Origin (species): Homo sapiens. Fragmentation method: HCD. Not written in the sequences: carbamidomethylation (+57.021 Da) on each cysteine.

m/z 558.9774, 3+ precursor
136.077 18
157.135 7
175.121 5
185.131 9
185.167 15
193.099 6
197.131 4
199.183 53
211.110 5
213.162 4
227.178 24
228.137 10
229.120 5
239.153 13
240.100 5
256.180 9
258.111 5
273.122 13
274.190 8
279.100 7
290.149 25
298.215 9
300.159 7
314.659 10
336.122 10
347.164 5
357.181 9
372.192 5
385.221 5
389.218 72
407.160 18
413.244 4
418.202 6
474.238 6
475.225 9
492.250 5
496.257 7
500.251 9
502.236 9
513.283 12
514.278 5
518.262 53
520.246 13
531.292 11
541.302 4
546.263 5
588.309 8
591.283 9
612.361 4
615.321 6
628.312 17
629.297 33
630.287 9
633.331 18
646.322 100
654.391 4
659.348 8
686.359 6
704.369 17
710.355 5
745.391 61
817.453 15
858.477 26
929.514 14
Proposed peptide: ILAGYDLALVQEVRD
Estimated confidence: 99%
Modifications: none | Error: +6.9 ppm | Bond coverage: 10 of 14 | From protein: Deoxyribonuclease-1-like 2 (DNASE1L2, Q92874) | Position in protein: 49-63 | Protein's organism: Homo sapiens
Peak labels: 290.15 is y2 | 389.22 is y3 | 518.26 is y4 | 646.32 is y5 | 745.39 is y6 | 858.48 is y7 | 929.51 is y8 | 227.18 is b2 | 298.22 is b3 | 633.33 is b6 | 817.45 is b8 | 273.12 is y2-NH3 | 372.19 is y3-NH3 | 500.25 is y4-H2O | 628.31 is y5-H2O | 629.30 is y5-NH3 | 314.66 is y5-H2O++ | 615.32 is b6-H2O | 199.18 is a2 | 157.14 is internal LA-CO | 185.13 is internal LA | 185.17 is internal LV-CO | 213.16 is internal LV | 228.14 is internal VQ | 229.12 is internal DL | 240.10 is internal QE-H2O | 256.18 is internal VR | 258.11 is internal QE | 279.10 is internal YD | 300.16 is internal DLA | 336.12 is internal GYD | 357.18 is internal VQE | 385.22 is internal EVR | 407.16 is internal AGYD | 413.24 is internal DLAL | 513.28 is internal QEVR | 136.08 is Imm-Y